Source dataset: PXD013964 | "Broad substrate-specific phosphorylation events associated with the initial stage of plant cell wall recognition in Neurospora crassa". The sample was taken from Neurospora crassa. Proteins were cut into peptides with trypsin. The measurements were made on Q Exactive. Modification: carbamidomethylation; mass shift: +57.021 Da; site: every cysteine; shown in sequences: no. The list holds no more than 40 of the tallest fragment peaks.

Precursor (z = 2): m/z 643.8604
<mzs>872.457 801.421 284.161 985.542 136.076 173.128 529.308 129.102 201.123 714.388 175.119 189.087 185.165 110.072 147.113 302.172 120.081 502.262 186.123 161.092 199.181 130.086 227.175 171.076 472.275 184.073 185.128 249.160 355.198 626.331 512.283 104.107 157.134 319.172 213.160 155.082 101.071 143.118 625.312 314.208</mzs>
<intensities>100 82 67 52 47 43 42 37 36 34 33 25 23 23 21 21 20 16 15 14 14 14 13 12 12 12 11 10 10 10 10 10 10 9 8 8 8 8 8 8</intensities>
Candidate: TSILASANPIGSR, probability 99%
Modifications: none | Chemical formula: C54H95N17O19 | Calculated monoisotopic mass: 1285.6990 Da | Error: +5.6 ppm | Intensity explained: 68% | Cleavages seen: 8 of 12 | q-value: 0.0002 | Species: Neurospora crassa | Precursor neutral mass: 1285.706 Da | Residues the ladder does not order: T1-S2, A7-N8, P9-I10, G11-S12
Labelled peaks: 175.119 y1; 319.172 y3; 529.308 y5; 714.388 y7; 801.421 y8; 872.457 y9; 985.542 y10; 189.087 b2; 302.172 b3; 512.283 y5-NH3; 626.331 y6-NH3; 171.076 b2-H2O; 284.161 b3-H2O; 161.092 a2; 157.134 int(LA-CO); 173.128 int(SI-CO); 185.128 int(LA); 199.181 int(IL-CO); 201.123 int(SI); 227.175 int(IL); 314.208 int(SIL); 355.198 int(PIGS)